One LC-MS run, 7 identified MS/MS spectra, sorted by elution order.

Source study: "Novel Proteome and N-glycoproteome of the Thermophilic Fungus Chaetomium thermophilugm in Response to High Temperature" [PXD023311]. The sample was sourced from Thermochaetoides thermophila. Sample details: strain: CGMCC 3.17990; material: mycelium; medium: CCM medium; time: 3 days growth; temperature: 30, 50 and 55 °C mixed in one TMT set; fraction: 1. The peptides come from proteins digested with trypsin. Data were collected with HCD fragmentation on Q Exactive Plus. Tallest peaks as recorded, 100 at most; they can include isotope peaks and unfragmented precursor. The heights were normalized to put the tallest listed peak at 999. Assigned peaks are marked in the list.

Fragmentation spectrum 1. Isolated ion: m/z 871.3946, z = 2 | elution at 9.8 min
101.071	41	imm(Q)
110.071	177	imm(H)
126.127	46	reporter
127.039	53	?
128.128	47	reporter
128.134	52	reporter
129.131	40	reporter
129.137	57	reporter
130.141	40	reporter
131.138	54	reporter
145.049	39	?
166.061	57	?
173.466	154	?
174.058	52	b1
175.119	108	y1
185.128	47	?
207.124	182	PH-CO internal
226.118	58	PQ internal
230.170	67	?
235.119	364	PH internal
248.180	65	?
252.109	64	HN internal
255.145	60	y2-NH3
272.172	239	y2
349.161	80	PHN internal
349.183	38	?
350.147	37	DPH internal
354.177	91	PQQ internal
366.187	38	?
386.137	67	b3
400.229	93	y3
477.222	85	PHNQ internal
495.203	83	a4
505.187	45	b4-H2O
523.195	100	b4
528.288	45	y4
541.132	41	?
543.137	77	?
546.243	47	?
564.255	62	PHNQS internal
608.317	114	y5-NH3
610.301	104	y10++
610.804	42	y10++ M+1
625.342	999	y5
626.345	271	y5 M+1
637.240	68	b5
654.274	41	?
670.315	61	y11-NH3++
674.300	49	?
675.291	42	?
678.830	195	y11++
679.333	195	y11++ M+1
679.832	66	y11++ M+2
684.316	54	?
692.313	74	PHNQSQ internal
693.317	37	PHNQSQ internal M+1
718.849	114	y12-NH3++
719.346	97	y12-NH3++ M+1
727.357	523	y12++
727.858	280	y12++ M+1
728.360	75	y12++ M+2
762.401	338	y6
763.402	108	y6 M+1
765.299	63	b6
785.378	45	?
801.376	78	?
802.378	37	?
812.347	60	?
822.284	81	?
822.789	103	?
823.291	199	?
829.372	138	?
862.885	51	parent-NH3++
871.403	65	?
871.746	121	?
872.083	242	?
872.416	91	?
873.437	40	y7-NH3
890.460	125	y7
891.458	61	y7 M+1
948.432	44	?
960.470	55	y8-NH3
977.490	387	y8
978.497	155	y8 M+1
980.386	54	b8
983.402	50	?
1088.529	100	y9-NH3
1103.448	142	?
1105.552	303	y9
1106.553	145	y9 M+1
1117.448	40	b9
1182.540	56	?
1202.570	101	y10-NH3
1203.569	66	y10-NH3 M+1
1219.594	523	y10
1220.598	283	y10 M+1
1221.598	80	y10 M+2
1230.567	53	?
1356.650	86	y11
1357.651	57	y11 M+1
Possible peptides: {"(ac)-MDPHNQSQHPQQPR": "99%"}

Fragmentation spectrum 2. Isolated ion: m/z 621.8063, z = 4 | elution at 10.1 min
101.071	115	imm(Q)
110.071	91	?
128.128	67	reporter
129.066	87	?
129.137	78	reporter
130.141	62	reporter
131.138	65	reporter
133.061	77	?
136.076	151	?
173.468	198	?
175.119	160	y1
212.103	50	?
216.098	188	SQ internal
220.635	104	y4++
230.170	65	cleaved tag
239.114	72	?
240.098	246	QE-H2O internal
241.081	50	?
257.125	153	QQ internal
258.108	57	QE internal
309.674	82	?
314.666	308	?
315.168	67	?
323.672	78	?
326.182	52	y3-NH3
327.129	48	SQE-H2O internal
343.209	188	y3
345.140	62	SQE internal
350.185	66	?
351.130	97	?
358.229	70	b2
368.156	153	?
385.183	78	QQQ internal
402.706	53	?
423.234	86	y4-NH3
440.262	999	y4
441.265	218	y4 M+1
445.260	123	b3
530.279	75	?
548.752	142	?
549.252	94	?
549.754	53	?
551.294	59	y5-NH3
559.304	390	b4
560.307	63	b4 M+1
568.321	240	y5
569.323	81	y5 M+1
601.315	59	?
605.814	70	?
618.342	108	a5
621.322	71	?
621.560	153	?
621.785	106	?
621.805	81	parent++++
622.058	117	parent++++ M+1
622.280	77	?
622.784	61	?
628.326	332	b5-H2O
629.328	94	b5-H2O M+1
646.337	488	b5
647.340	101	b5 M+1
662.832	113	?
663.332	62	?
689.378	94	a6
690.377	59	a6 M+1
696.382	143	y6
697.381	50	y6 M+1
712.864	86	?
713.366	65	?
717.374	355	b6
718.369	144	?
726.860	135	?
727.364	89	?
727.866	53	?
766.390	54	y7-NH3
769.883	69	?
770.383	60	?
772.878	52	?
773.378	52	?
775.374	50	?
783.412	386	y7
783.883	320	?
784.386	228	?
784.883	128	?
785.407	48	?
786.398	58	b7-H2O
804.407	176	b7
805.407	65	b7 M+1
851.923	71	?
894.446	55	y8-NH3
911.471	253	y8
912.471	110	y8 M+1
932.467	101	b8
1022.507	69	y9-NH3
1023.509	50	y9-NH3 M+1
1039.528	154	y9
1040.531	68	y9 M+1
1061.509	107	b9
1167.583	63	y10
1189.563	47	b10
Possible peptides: {"(tmt)-AGSNSASQEQQQQQSQQPPAR": "99%"}

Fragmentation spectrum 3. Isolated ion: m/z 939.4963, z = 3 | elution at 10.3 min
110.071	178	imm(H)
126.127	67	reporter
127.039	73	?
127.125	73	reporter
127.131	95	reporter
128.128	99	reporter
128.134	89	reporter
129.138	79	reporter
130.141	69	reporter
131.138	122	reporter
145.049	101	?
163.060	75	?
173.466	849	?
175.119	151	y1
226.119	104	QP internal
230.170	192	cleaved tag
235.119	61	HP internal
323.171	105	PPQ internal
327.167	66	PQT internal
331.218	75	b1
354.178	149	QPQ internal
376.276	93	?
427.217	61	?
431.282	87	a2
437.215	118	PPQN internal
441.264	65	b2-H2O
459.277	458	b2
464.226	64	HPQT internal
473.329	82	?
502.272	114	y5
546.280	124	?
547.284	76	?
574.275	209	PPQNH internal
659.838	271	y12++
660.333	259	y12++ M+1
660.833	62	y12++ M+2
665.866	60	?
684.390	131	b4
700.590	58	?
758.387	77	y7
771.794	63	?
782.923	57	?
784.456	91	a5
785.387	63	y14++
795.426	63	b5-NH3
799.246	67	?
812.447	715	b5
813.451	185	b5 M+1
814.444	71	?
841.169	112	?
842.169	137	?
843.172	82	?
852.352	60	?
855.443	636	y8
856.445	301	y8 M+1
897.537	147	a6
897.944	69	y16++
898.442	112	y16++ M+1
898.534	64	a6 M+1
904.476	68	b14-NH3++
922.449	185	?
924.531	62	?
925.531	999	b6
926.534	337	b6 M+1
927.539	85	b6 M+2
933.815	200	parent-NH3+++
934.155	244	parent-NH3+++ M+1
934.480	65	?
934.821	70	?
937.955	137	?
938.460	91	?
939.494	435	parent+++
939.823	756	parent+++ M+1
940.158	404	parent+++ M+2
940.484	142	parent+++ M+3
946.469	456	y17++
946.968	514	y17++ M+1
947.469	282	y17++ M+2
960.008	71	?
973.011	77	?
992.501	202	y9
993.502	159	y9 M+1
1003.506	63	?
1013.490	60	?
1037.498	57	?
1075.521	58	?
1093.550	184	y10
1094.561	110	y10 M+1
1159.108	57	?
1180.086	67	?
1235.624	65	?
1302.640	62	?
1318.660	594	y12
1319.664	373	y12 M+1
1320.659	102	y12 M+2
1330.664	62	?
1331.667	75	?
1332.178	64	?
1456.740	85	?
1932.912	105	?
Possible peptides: {"(tmt)-TQPQQIPPQNHPQTHPQQAGQAR": "90%"}

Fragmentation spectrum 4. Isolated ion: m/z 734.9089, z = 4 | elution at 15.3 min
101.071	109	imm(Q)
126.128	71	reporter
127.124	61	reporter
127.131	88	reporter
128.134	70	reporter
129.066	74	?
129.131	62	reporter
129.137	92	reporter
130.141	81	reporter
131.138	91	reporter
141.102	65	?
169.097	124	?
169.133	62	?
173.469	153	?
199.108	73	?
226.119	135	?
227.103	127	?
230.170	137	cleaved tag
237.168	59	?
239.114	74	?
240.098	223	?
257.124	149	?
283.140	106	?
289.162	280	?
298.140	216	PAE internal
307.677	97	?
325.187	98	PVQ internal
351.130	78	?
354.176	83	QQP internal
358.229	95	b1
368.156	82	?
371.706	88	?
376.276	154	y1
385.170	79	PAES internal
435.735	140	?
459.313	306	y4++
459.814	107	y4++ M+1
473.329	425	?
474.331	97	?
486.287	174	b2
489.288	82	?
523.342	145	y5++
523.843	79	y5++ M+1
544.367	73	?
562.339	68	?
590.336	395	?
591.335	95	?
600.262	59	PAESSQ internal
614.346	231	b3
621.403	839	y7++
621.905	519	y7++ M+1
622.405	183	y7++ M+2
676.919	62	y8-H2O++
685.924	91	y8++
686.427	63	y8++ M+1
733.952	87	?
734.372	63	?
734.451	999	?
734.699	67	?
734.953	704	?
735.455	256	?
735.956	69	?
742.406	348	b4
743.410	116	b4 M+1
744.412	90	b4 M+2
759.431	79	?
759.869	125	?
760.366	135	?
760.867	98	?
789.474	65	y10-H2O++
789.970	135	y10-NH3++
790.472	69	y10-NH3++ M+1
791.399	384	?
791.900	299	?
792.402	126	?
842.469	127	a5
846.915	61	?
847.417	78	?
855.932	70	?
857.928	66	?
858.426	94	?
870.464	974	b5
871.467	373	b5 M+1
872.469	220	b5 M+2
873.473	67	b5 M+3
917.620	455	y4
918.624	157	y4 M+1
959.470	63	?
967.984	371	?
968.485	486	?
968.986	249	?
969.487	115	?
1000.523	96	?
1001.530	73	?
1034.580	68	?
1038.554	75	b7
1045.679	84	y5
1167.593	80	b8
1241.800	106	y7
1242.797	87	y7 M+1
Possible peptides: {"(tmt)-QQQQQPAESSQPEPVQPSK(tmt)K(tmt)": "99%"}

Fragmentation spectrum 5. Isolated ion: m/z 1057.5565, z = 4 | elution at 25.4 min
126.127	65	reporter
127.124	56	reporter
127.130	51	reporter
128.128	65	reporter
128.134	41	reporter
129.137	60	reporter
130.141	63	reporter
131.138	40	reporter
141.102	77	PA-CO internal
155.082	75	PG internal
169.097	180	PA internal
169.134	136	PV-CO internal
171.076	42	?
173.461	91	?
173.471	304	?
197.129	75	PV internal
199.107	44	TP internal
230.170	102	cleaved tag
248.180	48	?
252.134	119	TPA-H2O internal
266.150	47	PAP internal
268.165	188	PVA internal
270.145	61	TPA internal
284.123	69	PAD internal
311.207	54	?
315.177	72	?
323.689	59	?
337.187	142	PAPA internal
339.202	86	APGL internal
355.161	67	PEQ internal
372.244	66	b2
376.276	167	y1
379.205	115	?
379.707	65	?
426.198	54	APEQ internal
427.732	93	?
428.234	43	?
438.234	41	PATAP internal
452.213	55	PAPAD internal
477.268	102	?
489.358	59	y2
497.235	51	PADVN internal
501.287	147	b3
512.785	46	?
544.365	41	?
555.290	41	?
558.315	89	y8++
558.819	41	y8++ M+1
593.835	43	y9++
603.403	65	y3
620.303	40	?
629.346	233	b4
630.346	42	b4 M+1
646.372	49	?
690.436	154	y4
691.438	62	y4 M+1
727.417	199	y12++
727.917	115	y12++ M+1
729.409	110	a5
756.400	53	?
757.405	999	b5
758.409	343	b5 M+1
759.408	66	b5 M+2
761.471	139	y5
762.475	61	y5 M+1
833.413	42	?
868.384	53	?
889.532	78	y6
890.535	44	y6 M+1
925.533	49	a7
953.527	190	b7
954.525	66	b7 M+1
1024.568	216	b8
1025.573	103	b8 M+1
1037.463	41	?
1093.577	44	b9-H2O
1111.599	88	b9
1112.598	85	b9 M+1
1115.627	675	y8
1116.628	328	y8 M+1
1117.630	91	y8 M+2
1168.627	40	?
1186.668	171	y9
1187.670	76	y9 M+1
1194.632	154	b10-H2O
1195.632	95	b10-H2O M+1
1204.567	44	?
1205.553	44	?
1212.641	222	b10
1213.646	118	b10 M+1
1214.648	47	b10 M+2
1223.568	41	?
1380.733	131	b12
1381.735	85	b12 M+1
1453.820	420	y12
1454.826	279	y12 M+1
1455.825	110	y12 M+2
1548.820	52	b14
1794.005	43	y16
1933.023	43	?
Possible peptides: {"(tmt)-AAEQQPVASTPAPAPADVNSNSTPATAPGLAPEQASNLK(tmt)": "99%"}

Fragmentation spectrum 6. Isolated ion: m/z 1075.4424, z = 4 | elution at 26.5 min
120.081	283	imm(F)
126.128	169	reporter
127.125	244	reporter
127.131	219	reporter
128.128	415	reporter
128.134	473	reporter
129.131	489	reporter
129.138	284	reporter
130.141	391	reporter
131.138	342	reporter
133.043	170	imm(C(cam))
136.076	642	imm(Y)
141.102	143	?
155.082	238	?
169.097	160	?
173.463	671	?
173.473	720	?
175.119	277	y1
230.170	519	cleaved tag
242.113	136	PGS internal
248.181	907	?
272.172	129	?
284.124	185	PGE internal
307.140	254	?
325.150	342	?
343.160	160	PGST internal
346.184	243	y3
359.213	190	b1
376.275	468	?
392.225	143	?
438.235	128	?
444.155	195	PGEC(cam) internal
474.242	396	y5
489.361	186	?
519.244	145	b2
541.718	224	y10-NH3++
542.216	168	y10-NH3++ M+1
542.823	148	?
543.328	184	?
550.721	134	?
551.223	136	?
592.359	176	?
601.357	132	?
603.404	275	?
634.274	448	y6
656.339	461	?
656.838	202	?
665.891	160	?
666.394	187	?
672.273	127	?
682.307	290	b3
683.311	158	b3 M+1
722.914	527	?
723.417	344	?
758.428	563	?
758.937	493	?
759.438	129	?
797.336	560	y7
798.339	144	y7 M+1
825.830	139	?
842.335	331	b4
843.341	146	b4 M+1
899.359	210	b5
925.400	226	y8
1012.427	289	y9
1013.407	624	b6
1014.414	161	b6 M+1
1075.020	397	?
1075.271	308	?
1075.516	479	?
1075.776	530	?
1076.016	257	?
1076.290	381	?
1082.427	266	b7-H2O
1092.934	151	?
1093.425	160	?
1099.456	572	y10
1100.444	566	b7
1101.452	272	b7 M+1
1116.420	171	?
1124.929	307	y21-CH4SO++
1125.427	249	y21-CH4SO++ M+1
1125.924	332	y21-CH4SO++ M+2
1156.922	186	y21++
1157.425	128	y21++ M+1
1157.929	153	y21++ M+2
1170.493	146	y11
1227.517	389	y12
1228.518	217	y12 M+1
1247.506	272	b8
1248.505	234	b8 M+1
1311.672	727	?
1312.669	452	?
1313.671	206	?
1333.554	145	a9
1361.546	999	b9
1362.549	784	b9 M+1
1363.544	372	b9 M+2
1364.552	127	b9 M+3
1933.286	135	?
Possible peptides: {"(tmt)-EC(cam)YC(cam)GNSFNPGSTLVAPGEC(cam)SM(ox)TC(cam)M(ox)GASSQYC(cam)GAGNR": "95%"}

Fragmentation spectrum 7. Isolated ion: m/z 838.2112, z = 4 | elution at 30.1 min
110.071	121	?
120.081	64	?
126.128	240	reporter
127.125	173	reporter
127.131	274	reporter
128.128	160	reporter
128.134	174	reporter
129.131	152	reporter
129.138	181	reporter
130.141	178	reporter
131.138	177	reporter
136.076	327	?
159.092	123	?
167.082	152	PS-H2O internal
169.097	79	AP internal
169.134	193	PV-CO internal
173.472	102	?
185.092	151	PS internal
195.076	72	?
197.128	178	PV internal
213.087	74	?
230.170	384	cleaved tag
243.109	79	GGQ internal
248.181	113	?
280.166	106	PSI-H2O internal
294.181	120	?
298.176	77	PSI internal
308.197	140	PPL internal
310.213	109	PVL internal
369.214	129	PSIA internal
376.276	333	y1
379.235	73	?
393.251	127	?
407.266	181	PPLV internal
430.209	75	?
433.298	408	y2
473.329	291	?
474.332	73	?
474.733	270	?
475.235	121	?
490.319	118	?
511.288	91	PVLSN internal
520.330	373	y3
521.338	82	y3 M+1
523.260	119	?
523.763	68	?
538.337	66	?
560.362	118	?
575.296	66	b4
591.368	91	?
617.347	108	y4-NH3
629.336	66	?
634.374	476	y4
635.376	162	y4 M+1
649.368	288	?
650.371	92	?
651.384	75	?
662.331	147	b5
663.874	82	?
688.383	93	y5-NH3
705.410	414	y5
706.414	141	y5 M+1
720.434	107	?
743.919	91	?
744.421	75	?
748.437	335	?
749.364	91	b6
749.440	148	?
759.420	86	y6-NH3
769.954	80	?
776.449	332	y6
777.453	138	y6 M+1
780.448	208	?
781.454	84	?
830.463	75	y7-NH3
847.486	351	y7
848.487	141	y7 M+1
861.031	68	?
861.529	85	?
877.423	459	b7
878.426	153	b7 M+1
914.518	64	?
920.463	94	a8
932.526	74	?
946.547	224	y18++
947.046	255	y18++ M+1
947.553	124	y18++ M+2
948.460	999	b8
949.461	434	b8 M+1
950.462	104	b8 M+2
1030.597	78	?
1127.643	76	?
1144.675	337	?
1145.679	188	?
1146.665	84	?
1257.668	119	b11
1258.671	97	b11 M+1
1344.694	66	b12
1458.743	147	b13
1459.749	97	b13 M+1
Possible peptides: {"(tmt)-SNSGSSQAPVLSNPPLVGGQVPSIAAANSGK(tmt)": "99%"}